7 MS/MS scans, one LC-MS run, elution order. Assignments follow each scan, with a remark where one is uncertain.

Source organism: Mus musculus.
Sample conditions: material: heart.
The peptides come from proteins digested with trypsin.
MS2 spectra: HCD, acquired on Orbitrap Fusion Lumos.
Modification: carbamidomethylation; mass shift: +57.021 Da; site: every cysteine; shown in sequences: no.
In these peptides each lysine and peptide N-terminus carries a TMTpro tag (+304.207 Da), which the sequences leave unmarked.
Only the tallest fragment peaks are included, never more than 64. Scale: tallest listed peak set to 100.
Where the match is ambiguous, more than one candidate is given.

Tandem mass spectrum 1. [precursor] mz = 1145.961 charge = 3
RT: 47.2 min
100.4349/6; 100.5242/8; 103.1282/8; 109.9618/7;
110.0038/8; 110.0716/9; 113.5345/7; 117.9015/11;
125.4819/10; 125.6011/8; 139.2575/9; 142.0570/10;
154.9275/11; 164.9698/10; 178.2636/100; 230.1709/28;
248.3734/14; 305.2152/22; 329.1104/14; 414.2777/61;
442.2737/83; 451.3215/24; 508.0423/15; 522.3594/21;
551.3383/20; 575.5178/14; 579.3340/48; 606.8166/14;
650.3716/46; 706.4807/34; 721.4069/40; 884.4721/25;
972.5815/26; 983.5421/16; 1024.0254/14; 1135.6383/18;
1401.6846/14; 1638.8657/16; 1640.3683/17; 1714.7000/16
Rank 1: HHAAYVNNLNATEEKYHEALAK [near certain, 99%]
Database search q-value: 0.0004 | Protein: Superoxide dismutase [Mn], mitochondrial (Sod2, P09671) | Neutral mass: 3434.861 Da
Peak annotations: 110.0716 is immonium H; 305.2152 is tag ion; 414.2777 is a1; 442.2737 is b1; 451.3215 is y1; 522.3594 is y2; 551.3383 is a2; 579.3340 is b2; 650.3716 is b3; 706.4807 is y4; 721.4069 is b4; 884.4721 is b5; 972.5815 is y6; 983.5421 is b6; 1135.6383 is y7

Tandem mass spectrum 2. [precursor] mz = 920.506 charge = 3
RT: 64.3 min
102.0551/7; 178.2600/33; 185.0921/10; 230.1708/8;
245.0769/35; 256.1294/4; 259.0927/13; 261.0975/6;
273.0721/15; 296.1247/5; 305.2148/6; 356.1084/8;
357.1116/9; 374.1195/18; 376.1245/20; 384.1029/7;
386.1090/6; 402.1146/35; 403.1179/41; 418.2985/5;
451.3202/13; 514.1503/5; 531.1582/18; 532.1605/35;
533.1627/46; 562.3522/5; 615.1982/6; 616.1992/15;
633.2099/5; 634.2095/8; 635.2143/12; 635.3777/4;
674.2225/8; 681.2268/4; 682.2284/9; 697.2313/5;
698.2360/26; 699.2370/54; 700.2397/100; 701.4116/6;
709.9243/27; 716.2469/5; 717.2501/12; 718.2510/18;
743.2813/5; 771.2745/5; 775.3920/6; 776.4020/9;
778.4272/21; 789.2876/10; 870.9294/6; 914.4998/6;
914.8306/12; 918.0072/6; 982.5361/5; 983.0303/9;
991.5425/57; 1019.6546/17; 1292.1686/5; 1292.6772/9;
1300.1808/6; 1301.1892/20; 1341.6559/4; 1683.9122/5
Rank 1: GTVTDFPGFDGRADAEVLRK [very likely, 90%]
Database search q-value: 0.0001 | Protein: Annexin A5 (Anxa5, P48036) | Neutral mass: 2758.496 Da
Peak annotations: 102.0551 is immonium E; 305.2148 is tag ion; 451.3202 is y1; 562.3522 is b3; 701.4116 is y10-NH3^2; 709.9243 is y10^2; 778.4272 is b5; 870.9294 is b14^2; 914.4998 is precursor-H2O^3; 914.8306 is precursor-NH3^3; 918.0072 is y14^2; 982.5361 is y15-H2O^2; 983.0303 is y15-NH3^2; 991.5425 is y15^2; 1019.6546 is y6; 1341.6559 is b10

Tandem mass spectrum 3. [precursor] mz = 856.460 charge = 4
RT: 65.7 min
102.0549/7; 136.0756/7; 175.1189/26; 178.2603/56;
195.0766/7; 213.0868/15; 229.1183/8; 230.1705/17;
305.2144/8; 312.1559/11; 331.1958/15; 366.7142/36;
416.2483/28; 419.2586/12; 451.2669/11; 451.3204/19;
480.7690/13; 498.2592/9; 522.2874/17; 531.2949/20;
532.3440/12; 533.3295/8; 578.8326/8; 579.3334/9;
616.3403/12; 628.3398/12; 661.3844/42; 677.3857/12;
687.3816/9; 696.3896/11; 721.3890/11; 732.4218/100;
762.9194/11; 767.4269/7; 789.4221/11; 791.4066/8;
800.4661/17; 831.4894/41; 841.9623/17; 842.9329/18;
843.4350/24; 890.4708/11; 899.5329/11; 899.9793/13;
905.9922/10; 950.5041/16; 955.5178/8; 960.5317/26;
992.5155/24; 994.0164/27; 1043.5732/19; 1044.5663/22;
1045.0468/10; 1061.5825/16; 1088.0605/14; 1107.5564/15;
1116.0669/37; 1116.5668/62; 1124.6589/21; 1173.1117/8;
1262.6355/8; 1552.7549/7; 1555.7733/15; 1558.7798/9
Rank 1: NASNTEKLTDQVM(+15.99)QNPQVLAALQER [very likely, 90%]
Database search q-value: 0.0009 | Protein: Nucleosome assembly protein 1-like 4 (Nap1l4, Q78ZA7) | Neutral mass: 3421.811 Da
Peak annotations: 102.0549 is immonium E; 175.1189 is y1; 305.2144 is tag ion; 419.2586 is b1; 616.3403 is y5; 677.3857 is b7^2; 687.3816 is y6; 800.4661 is y7; 841.9623 is b10^2; 899.5329 is y8; 905.9922 is b11^2; 955.5178 is b12^2; 1124.6589 is y10; 1262.6355 is b17^2

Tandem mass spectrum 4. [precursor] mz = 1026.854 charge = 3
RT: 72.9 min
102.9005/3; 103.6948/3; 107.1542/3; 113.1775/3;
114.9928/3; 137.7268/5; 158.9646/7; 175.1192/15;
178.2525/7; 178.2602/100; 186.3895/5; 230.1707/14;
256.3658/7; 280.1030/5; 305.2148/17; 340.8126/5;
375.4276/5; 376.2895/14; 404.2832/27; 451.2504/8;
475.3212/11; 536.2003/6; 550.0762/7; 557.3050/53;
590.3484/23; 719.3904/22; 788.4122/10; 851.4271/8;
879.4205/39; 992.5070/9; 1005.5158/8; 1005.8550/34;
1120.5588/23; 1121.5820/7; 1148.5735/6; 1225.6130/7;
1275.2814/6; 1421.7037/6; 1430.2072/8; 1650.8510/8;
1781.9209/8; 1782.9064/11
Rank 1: VADECIQIMGGM(+15.99)GFMKEPGVER [toss-up, 40%]; VADECIQIMGGMGFM(+15.99)KEPGVER [long shot, 35%]; VADECIQIM(+15.99)GGMGFMKEPGVER [long shot, 15%]
Protein: Very long-chain specific acyl-CoA dehydrogenase, mitochondrial (Acadvl, P50544) | Neutral mass: 3077.540 Da
Peak annotations (top candidate): 175.1192 is y1; 305.2148 is tag ion; 376.2895 is a1; 404.2832 is b1; 475.3212 is b2; 557.3050 is y5; 590.3484 is b3; 719.3904 is b4; 851.4271 is a5; 879.4205 is b5; 992.5070 is b6; 1005.5158 is precursor-CH4SO^3; 1120.5588 is b7; 1421.7037 is b10; 1650.8510 is y13-CH4SO

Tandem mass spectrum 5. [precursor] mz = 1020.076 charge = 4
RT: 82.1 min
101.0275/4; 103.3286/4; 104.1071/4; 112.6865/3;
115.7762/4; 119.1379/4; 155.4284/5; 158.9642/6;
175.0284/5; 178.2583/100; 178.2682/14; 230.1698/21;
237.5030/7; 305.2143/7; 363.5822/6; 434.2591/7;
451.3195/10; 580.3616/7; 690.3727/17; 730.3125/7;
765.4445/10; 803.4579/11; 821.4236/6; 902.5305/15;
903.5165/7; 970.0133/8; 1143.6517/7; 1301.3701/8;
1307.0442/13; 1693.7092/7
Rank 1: EQQIVIQSSGGLSKDDIENMVKNAEK [very likely, 90%]
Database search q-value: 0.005 | Protein: Stress-70 protein, mitochondrial (Hspa9, P38647) | Neutral mass: 4076.275 Da
Peak annotations: 305.2143 is tag ion; 434.2591 is b1; 451.3195 is y1; 580.3616 is y2; 690.3727 is b3; 765.4445 is y4; 803.4579 is b4; 902.5305 is b5; 1143.6517 is b7

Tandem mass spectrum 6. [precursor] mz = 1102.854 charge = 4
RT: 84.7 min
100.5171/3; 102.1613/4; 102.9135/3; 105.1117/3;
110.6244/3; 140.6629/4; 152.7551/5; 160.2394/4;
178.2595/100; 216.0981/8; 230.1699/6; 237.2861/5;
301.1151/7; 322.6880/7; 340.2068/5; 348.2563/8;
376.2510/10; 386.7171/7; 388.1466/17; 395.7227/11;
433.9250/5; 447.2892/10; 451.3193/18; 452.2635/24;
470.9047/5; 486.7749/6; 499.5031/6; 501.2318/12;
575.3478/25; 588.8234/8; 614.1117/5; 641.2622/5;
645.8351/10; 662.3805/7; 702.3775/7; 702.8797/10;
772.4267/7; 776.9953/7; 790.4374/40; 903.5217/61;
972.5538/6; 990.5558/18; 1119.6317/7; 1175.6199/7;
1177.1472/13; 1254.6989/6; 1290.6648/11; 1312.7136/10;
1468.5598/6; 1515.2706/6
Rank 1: AAQSQLSQGDLVVAIDGVNTDTMTHLEAQNKIK [very likely, 90%]
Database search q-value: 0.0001 | Protein: LIM domain-binding protein 3 (Ldb3, Q9JKS4) | Neutral mass: 4407.387 Da
Peak annotations: 216.0981 is internal-QS; 301.1151 is internal-QGD; 348.2563 is a1; 376.2510 is b1; 388.1466 is internal-SQGD; 447.2892 is b2; 451.3193 is y1; 575.3478 is b3; 662.3805 is b4; 772.4267 is b5-H2O; 790.4374 is b5; 903.5217 is b6; 972.5538 is b7-H2O; 990.5558 is b7; 1119.6317 is y14^2; 1254.6989 is y17^2; 1290.6648 is b10

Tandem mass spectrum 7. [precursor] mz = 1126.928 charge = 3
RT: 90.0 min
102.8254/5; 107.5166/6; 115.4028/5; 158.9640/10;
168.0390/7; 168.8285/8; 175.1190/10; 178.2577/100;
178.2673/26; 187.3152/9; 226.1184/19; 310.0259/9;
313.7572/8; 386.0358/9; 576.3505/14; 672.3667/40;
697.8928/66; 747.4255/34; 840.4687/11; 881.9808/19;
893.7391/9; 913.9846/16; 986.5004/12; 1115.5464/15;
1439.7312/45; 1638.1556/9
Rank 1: EKLGDQDVWM(+15.99)LPQVEWQPGETLR [very likely, 90%]
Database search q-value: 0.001 | Protein: Large ribosomal subunit protein mL46 (Mrpl46, Q9EQI8) | Neutral mass: 3377.762 Da
Peak annotations: 175.1190 is y1; 226.1184 is internal-PQ; 576.3505 is b5^2; 672.3667 is y6; 697.8928 is b7^2; 747.4255 is b8^2; 840.4687 is b9^2; 913.9846 is b10^2; 986.5004 is y8; 1115.5464 is y9; 1439.7312 is y12